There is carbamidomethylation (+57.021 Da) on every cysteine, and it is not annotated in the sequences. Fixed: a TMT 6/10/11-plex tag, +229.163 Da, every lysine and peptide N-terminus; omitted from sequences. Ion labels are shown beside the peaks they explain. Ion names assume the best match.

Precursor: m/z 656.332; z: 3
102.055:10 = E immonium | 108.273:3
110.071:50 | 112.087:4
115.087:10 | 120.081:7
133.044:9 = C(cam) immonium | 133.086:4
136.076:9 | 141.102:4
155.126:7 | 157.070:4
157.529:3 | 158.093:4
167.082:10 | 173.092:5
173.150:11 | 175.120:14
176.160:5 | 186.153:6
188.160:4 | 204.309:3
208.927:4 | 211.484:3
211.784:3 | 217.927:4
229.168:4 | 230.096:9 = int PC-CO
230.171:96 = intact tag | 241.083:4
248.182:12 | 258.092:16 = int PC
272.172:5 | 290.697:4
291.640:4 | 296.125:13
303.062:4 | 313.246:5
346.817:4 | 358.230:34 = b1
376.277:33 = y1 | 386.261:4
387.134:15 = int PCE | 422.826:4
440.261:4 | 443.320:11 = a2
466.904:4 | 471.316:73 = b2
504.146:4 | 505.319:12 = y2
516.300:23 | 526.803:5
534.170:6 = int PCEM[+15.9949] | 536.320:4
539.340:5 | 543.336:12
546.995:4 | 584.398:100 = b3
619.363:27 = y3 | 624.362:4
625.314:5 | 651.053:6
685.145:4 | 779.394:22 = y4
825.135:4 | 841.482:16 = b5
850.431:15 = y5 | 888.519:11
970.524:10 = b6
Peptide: QLLPCEM[+15.9949]ACNEK
Match confidence: almost certain
Next best: none found
Elemental formula: C76[13C]8H141N19[15N]2O26S3
Explained intensity: 60%
Protein: N-acetylneuraminate-9-phosphate synthase (NANS, Q9NR45)
Location: 279-290
Protein's organism: Homo sapiens
Measured neutral mass: 1965.974 Da

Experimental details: The sample material stems from Homo sapiens. Recorded for this sample: strain: iPSC line with NKX2-1 GFP and SFTPC tdTomato reporters; material: iPSC-derived alveolar epithelial type 2 cells; genotype: doxycycline-inducible KRAS G12D in AAVS1; extract: whole proteome; tmt mix: doxycycline vs vehicle. The peptides come from proteins digested with trypsin. Note that the instrument was Q Exactive HF-X. Peaks come from MaxQuant's processed lists, in which most multiply charged fragments are given as 1+.